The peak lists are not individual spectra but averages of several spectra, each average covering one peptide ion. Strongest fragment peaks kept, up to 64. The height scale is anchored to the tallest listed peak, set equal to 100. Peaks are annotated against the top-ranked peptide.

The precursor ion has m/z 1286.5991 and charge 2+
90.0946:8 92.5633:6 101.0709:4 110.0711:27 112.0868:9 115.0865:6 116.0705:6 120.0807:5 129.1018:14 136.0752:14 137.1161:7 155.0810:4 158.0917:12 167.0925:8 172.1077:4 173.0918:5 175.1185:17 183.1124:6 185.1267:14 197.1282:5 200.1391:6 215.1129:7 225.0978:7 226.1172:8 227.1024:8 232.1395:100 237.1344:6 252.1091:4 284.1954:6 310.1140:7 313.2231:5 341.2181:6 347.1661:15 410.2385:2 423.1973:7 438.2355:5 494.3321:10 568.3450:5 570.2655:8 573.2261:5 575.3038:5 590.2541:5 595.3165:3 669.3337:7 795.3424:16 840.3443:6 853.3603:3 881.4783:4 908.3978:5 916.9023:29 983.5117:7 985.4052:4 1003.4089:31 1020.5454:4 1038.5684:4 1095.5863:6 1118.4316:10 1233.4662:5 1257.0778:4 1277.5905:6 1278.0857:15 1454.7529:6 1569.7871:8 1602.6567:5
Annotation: y1+ +R at 175.1185, y2+ +G at 232.1395, y3+ +D at 347.1661, y5+ +NE at 590.2541, y7+ +SY at 840.3443, y8+ +Y at 1003.4089, y9+ +D at 1118.4316, y10+ +D at 1233.4662, y13++ +LSR at 795.3424, y15++ +KD at 916.9023, b4+ at 341.2181, b6+ +NL at 568.3450, b10+ at 983.5117, b14+ at 1454.7529, b15+ +D at 1569.7871, y1-NH3+ at 158.0917, y2-NH3+ at 215.1129, y5-NH3+ at 573.2261, y8-H2O+ at 985.4052, y15-NH3++ at 908.3978, b5-NH3+ at 438.2355, a2+ at 101.0709, a3+ at 200.1391, a4+ at 313.2231, parent-H2O++ at 1277.5905, parent-NH3++ at 1278.0857, immonium R-NH3 at 112.0868, immonium Y at 136.0752
Call: AGVLNLGDKDLSRDDYSYNEDGR
Estimated confidence: 99%
Modifications: none; Chemical formula: C107H166N32O42; Taxon: Escherichia coli; Residues whose order the peaks leave open: A1-L4, N5-L6, G7-D8, K9-D10, L11-R13, S17-Y18, N19-E20

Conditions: The sample originates from Escherichia coli. The method of fragmentation was HCD.